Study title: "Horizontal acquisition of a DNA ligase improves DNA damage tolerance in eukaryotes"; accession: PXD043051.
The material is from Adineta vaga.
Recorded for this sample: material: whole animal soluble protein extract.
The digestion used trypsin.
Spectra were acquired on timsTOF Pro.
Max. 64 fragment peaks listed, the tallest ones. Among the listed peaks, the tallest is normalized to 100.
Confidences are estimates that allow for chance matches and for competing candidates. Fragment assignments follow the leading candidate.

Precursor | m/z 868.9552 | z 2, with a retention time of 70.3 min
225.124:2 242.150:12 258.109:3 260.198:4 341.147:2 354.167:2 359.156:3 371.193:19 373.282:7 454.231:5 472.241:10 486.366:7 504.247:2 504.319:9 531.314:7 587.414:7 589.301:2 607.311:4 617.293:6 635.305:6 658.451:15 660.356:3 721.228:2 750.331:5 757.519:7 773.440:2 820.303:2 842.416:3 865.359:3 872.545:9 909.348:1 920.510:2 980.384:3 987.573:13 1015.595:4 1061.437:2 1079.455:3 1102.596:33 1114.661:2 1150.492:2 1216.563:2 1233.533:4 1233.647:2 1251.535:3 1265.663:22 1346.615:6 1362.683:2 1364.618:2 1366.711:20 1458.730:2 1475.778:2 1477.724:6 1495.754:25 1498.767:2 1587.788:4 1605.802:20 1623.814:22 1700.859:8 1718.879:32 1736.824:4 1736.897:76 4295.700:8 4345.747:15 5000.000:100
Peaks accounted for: 531.314 = y5, 660.356 = y6 +E, 773.440 = y7 +L, 920.510 = y8 +F, 1233.647 = y11 +QGQ, 1362.683 = y12 +E, 1475.778 = y13 +L, 504.247 = b4, 1736.897 = p
Possible sequences:
* FNLEQGQFLEPISSK - highly likely
Modified residues: none
Theoretical neutral mass: 1735.8781 Da
Precursor mass error: +10.2 ppm
Intensity explained: 16%
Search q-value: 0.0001
Measured neutral mass: 1735.896 Da
Residues the ladder does not order: F1-N2, Q5-Q7, P11-K15